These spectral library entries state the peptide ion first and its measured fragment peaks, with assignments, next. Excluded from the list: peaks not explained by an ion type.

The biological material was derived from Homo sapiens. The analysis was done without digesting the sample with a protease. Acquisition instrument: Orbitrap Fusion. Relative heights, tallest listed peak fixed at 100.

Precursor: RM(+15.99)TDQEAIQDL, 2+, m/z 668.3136
132.102	9	y1
242.150	6	int(IQ)
244.092	9	int(DQ)
247.128	7	y2
357.177	24	y3-H2O
375.187	4	y3
415.677	3	b7-H2O 2+
424.682	2	b7 2+
456.221	8	b4-CH4SO
520.217	13	b4
648.276	15	b5
713.320	13	b6-CH4SO
749.322	5	a6
777.318	64	b6
784.357	42	b7-CH4SO
820.361	12	a7
830.347	5	b7-H2O
848.355	100	b7
897.442	32	b8-CH4SO
933.444	30	a8
961.437	42	b8
1025.499	18	b9-CH4SO
1089.498	6	b9
1140.524	6	b10-CH4SO
1204.527	4	b10
Match probability: 0.99

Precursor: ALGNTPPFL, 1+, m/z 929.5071
157.133	2	a2
171.112	1	int(LG)
181.097	1	int(TP-H2O)
185.128	2	b2
195.113	2	int(PP)
199.107	1	int(TP)
216.097	1	int(NT)
217.133	3	int(PF-CO)
245.128	7	int(PF)
255.108	2	int(GNT-H2O)
273.119	3	int(GNT)
279.170	5	y2
342.180	5	int(PPF)
376.222	17	y3
439.229	1	b5-H2O
455.264	2	y4-H2O
457.240	2	b5
473.275	100	y4
536.282	3	b6-H2O
537.266	2	b6-NH3
556.311	1	y5-H2O
574.322	2	y5
Match probability: 0.99

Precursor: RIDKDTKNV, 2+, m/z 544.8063
212.140	3	int(TK-H2O)
215.103	7	y2-NH3
230.150	5	int(TK)
232.129	9	y2
314.674	2	b5 2+
344.190	1	y6-NH3 2+
360.224	2	y3
365.198	2	b6 2+
368.195	3	b3-NH3
385.219	16	b3
461.271	3	y4
513.311	4	b4
535.802	4	p-H2O 2+
610.334	2	b5-H2O
611.317	5	b5-NH3
628.342	54	b5
701.391	3	a6
704.392	2	y6
711.379	8	b6-H2O
729.389	18	b6
839.476	16	b7-H2O
840.461	4	b7-NH3
857.485	100	b7
1088.607	58	p
Match probability: 0.99